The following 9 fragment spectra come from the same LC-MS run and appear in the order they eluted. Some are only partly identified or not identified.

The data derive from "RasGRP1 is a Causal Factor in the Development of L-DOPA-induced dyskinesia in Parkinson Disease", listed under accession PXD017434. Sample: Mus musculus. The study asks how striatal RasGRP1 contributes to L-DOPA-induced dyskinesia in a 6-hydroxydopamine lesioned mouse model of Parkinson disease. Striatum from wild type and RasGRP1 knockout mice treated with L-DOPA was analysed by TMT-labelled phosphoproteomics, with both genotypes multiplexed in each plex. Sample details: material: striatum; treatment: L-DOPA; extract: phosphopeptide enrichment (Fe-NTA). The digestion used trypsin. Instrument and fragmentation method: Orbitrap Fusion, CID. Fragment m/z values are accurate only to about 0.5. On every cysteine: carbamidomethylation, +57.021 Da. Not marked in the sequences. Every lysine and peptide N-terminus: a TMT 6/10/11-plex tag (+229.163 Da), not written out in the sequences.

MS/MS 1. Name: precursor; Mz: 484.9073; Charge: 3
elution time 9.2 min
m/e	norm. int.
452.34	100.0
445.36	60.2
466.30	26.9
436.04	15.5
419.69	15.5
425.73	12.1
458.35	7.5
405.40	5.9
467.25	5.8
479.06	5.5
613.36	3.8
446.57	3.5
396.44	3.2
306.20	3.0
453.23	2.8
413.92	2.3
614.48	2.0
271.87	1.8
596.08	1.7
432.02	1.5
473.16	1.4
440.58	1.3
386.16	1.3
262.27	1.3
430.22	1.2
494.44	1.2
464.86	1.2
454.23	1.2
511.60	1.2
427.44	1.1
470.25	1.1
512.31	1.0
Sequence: RRS[+79.9663]PT[+79.9663]PPPR
Confidence: 95%
Precursor error: -0.1 ppm
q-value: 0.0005
Peak annotations: 306.20: b3-H3PO4++; 445.36: b5-H3PO4++; 452.34: parent-H3PO4+++; 466.30: y4; 467.25: y4 M+1; 479.06: parent-H2O+++

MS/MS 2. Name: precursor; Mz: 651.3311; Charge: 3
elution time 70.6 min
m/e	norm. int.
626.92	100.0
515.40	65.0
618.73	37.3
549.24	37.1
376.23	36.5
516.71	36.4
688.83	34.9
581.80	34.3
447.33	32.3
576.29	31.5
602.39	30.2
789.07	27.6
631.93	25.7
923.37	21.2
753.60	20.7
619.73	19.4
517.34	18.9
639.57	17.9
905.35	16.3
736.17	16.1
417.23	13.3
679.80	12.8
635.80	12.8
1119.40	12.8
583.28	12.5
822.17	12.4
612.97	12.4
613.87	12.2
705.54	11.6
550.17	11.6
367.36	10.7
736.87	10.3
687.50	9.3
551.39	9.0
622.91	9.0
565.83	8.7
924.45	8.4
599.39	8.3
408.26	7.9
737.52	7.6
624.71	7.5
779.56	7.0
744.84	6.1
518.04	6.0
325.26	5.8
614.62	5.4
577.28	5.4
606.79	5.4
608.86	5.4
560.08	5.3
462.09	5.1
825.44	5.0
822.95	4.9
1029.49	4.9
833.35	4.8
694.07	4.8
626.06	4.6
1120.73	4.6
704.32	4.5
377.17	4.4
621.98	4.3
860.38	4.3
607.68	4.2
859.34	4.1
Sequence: S[+79.9663]PEAQTPVQEEAK
Confidence: 98%
Precursor error: +0.5 ppm
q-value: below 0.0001
Peak annotations: 376.23: y1; 377.17: y1 M+1; 417.23: y5++; 447.33: y2; 515.40: y7++; 565.83: y8++; 576.29: y3; 577.28: y3 M+1; 618.73: parent-H3PO4+++; 679.80: b10-H2O++; 688.83: b10++; 704.32: b11-H3PO4++; 753.60: b11++; 789.07: b12++; 825.44: b6-H3PO4; 833.35: y5; 905.35: b6-H2O; 923.37: b6; 924.45: b6 M+1; 1029.49: y7; 1119.40: b8

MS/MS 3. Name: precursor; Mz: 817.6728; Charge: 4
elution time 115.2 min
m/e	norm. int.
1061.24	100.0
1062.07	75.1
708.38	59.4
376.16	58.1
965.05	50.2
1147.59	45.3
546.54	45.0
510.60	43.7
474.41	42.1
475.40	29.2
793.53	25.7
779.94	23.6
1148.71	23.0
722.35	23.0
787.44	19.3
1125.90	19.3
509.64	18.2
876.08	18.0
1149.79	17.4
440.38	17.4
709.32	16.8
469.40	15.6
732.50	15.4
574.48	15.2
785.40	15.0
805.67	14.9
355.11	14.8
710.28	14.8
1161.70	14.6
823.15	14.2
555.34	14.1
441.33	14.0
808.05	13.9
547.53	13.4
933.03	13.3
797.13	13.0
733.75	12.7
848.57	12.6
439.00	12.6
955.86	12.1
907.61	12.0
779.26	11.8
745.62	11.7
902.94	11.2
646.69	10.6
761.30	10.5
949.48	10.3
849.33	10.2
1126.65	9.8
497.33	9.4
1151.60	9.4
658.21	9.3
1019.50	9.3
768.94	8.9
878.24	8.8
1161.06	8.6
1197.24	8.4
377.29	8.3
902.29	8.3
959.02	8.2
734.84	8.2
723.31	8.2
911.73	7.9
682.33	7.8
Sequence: APAPAAPAAAEPQAEAPAAAAS[+79.9663]SEQSVAVK
Confidence: 45%
Runners-up: APAPAAPAAAEPQAEAPAAAASS[+79.9663]EQSVAVK (prob. 40%)
Same sequence; the site is what is uncertain.
Peak annotations (best match): 376.16: y1; 377.29: y1 M+1; 469.40: b3; 474.41: b9++; 546.54: y3; 547.53: y3 M+1; 708.38: b6; 709.32: b6 M+1; 732.50: y5; 793.53: parent-H3PO4++++; 1061.24: y19++; 1125.90: y20++; 1147.59: b11; 1148.71: b11 M+1; 1161.06: y21++

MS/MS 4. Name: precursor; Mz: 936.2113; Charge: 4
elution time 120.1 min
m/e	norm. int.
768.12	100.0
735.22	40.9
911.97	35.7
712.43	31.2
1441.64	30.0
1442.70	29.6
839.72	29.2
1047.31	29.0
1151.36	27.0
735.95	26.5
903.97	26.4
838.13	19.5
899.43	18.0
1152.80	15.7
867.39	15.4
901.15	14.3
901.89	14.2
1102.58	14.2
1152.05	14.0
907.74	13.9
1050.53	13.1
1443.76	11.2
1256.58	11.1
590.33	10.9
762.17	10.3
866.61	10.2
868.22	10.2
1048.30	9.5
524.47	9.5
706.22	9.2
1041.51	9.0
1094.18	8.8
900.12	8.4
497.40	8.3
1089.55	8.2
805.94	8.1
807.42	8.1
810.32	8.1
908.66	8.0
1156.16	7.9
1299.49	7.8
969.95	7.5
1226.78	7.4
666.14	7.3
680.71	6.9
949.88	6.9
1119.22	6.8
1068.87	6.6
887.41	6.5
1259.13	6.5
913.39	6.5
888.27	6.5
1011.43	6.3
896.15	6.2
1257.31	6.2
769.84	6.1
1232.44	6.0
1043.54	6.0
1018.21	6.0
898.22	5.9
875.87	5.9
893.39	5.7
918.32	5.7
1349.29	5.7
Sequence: TPS[+79.9663]PPEEPSPLPSPTASPNHTLAPAS[+79.9663]PAPVRPR
Confidence: 25%
Runners-up: TPS[+79.9663]PPEEPSPLPSPTAS[+79.9663]PNHTLAPASPAPVRPR (prob. 20%); TPS[+79.9663]PPEEPSPLPS[+79.9663]PTASPNHTLAPASPAPVRPR (prob. 10%); T[+79.9663]PSPPEEPSPLPSPTASPNHTLAPAS[+79.9663]PAPVRPR (prob. 10%)
Same sequence; the site is what is uncertain.
Peak annotations (best match): 497.40: b3-H3PO4; 735.22: y22-H3PO4+++ or y21+++; 768.12: y22+++; 838.13: y24+++; 899.43: y26+++ or b16-H3PO4++; 911.97: parent-H3PO4++++; 918.32: b6; 1047.31: b7; 1102.58: y21++; 1151.36: y22++; 1256.58: y24++; 1259.13: b23-H3PO4++; 1441.64: b11; 1442.70: b11 M+1

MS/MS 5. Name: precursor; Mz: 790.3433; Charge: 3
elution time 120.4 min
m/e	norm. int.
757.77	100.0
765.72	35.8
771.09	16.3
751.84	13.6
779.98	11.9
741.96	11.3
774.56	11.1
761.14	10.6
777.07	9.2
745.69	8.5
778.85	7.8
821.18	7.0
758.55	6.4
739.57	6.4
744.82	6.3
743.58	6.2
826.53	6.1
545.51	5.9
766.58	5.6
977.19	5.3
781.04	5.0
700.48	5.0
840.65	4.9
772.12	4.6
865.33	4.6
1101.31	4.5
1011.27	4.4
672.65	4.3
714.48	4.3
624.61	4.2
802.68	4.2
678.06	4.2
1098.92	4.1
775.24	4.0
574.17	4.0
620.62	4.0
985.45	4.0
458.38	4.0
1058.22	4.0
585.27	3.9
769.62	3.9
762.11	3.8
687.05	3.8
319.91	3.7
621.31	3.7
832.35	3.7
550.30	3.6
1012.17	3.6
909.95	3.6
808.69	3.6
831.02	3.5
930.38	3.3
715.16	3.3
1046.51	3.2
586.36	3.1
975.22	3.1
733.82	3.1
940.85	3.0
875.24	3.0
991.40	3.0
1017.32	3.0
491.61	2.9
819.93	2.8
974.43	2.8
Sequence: EVSPDSSEAEELS[+79.9663]DCLHR
Confidence: 70%
Runners-up: EVS[+79.9663]PDSSEAEELSDCLHR (prob. 10%); EVSPDSS[+79.9663]EAEELSDCLHR (prob. 5%)
Same sequence; the site is what is uncertain.
Peak annotations (best match): 458.38: b2; 545.51: b3; 700.48: y5; 739.57: b5-H2O; 751.84: b12++; 757.77: parent-H3PO4+++; 769.62: y6-H3PO4

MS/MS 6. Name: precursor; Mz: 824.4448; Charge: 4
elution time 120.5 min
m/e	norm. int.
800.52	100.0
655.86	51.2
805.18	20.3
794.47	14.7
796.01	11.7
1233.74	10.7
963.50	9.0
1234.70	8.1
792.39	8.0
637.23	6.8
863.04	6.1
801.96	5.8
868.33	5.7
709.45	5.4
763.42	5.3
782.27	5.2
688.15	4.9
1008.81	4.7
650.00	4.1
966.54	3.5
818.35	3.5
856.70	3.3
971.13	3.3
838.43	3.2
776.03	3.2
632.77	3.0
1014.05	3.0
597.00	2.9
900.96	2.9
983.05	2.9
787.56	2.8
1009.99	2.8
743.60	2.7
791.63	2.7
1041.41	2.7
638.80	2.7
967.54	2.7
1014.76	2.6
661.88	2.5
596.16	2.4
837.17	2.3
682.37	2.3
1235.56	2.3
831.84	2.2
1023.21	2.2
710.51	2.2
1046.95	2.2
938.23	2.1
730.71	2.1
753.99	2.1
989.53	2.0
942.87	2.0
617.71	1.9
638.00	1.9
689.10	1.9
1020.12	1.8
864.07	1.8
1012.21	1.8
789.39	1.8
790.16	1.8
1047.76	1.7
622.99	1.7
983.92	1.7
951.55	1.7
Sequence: TAEGTEPKPQGAIRS[+79.9663]PQGLELPLPNR
Confidence: 90%
Precursor error: -1.1 ppm
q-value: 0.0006
Peak annotations: 655.86: b15-H3PO4+++; 709.45: y6; 710.51: y6 M+1; 794.47: y19+++; 818.35: b6; 838.43: y7; 963.50: y17++; 1233.74: y11; 1234.70: y11 M+1

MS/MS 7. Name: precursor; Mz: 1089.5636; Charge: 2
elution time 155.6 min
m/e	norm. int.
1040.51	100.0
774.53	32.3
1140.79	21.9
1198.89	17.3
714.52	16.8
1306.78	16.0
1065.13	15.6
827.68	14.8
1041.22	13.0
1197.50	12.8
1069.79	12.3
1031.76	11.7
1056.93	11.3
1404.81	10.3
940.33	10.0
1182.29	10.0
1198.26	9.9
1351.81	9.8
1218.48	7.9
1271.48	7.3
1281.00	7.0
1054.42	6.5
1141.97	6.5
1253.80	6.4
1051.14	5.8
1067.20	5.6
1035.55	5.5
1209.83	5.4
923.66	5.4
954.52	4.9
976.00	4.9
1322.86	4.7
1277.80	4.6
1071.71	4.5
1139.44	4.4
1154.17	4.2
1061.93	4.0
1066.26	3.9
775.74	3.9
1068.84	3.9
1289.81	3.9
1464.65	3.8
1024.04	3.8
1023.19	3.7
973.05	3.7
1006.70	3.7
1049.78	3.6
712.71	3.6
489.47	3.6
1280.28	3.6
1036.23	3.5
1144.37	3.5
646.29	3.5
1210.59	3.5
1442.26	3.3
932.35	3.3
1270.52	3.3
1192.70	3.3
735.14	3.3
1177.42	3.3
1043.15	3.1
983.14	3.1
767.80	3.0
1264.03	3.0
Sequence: TEWQPS[+79.9663]PTDIPLQK
Confidence: 98%
Precursor error: -2.2 ppm
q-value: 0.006
Peak annotations: 714.52: y4; 774.53: b4; 827.68: y5; 1040.51: parent-H3PO4++; 1140.79: y8; 1141.97: y8 M+1; 1209.83: y9-H3PO4; 1253.80: b9-H3PO4; 1289.81: y9-H2O; 1306.78: y10-H3PO4; 1351.81: b9; 1404.81: y10; 1464.65: b10

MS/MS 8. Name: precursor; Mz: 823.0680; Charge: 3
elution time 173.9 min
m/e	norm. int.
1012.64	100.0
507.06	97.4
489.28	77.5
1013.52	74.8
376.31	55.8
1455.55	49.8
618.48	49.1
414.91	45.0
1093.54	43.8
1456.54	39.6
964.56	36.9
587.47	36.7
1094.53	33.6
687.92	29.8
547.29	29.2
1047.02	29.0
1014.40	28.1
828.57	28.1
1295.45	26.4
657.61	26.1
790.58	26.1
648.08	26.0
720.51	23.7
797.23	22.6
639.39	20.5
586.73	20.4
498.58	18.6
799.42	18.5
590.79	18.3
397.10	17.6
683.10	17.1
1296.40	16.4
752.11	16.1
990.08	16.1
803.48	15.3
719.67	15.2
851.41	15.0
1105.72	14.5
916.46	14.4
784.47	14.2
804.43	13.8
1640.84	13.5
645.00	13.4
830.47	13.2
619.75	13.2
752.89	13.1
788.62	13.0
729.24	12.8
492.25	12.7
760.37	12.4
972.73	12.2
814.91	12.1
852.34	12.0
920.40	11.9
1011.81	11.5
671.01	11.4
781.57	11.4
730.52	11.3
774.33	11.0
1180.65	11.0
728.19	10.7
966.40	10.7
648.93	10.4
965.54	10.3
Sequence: S[+79.9663]PPEMLESDCPSPLELK
Confidence: 99%
Precursor error: -0.3 ppm
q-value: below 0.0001
Peak annotations: 376.31: y1; 397.10: b1; 414.91: y5++; 489.28: y2; 507.06: y7++; 586.73: y8++; 590.79: b8++; 618.48: y3; 639.39: b9-H2O++; 687.92: y10++; 728.19: b10++ or b11-H3PO4++; 790.58: parent-H3PO4+++; 828.57: y5; 851.41: b5; 916.46: b14-H2O++; 964.56: b6; 965.54: b6 M+1; 990.08: b15++; 1012.64: y7; 1013.52: y7 M+1; 1093.54: b7; 1094.53: b7 M+1; 1180.65: b8; 1295.45: b9; 1296.40: b9 M+1; 1455.55: b10; 1456.54: b10 M+1

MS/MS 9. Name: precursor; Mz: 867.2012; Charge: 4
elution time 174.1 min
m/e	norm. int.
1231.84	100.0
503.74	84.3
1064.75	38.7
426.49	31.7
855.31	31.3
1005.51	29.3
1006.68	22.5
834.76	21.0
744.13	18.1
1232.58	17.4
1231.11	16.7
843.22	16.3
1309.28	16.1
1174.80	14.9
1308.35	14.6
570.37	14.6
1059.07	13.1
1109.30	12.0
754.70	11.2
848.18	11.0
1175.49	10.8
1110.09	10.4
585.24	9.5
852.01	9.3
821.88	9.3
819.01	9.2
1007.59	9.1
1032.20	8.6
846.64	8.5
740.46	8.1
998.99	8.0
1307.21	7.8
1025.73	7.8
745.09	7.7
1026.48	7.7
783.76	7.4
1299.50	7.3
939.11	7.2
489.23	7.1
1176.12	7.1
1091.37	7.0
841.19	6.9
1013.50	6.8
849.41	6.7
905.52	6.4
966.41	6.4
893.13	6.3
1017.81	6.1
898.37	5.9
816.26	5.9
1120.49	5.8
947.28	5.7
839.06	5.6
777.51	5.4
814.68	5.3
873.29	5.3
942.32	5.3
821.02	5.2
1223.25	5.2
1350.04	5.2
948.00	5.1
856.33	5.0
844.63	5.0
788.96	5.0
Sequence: NESKETLFS[+79.9663]PVSTEEMLPGPPSPPK
Confidence: 50%
Runners-up: NESKETLFSPVS[+79.9663]TEEMLPGPPSPPK (prob. 15%); NESKETLFSPVST[+79.9663]EEMLPGPPSPPK (prob. 10%); NESKET[+79.9663]LFSPVSTEEMLPGPPSPPK (prob. 10%)
Same sequence; the site is what is uncertain.
Peak annotations (best match): 426.49: y6++; 503.74: y8++; 570.37: y3; 754.70: y5 or y12++; 1005.51: y8; 1006.68: y8 M+1; 1109.30: b15++; 1174.80: b16++; 1231.11: b17++ or b18-H3PO4++; 1308.35: b19++